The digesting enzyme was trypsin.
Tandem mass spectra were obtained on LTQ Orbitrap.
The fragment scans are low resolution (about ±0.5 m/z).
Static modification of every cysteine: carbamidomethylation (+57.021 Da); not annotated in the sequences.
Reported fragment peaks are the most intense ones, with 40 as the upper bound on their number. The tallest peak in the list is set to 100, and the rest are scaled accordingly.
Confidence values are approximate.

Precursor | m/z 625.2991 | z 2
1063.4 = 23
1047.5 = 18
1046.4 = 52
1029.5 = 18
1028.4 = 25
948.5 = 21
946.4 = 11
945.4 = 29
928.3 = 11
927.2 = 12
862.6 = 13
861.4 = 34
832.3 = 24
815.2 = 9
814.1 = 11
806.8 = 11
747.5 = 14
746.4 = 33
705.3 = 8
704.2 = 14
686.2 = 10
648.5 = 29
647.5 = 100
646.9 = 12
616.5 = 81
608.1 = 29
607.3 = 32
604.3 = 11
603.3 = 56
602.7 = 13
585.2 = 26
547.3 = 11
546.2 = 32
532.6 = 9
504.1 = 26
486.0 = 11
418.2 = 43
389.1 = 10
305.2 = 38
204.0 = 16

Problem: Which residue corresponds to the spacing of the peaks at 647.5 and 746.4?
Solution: Gap: 98.9 | Match: valine (V) | Residue mass: 99.1

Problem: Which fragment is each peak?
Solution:
204.0 y2 +GK
305.2 y3 +T
418.2 y4 +L
546.2 y5 +Q
647.5 y6 +T
746.4 y7 +V
861.4 y8 +D
948.5 y9 +S
1063.4 y10 +D
389.1 b4
504.1 b5 +D
603.3 b6 +V
704.2 b7 +T
832.3 b8 +Q
945.4 b9 +L
1046.4 b10 +T
585.2 b6-18
686.2 b7-18
1028.4 b10-18
616.5 p-18^2+
547.3 y5 iso1
604.3 b6 iso1
648.5 y6 iso1
705.3 b7 iso1
747.5 y7 iso1
862.6 y8 iso1
946.4 b9 iso1
1047.5 b10 iso1

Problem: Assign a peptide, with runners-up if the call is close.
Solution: ADDSDVTQLTGK, confident, 99%

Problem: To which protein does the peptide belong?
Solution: Protein disulfide-isomerase (LEL_03524, A0A162KUP8, Akanthomyces lecanii), residues 21 to 32.

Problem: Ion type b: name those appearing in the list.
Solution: b4, b5, b6, b7, b8, b9 and b10.

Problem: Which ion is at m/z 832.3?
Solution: What appears at m/z 832.3 is b8, namely the first 8 residues (ADDSDVTQ), charge 1+.

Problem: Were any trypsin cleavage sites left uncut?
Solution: No, none.